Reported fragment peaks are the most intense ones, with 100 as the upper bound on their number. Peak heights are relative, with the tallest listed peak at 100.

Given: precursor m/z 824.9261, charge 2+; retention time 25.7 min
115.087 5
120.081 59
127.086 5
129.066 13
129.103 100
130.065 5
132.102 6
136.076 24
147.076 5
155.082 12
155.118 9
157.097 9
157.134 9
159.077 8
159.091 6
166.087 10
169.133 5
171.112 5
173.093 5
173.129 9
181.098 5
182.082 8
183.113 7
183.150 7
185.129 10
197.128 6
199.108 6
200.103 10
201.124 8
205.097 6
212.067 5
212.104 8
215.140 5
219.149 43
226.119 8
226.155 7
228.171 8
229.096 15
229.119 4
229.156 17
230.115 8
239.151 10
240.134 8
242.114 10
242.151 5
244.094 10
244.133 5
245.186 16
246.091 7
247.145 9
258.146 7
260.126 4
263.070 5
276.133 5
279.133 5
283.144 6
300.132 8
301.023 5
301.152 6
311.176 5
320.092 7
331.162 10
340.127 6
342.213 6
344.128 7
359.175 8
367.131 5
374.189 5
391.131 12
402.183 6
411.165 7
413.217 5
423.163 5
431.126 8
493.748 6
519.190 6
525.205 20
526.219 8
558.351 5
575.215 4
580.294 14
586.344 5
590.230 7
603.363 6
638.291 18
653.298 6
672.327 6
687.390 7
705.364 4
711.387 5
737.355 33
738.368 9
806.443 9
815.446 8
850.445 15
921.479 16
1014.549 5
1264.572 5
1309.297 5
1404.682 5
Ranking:
  VKNMITGAAQM[Oxidation]DGAIL | 90%
Monoisotopic mass: 1647.8324 Da
Mass error: +3.2 ppm
Bond coverage: 8 of 15
Species: Nitrospira moscoviensis
Measured neutral mass: 1647.838 Da
Order not fixed by the main ion series: V1-K2, M4-I5, G7-A8, A9-Q10, M11-A14
Identified fragments: 132.102 -> y1 | 245.186 -> y2 | 228.171 -> b2 | 342.213 -> b3 | 586.344 -> b5 | 687.390 -> b6 | 815.446 -> b8 | 1014.549 -> b10 | 1404.682 -> b14

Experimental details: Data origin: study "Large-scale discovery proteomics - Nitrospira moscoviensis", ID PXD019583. Sample: Nitrospira moscoviensis. The protease here was chymotrypsin. Instrument: Q Exactive.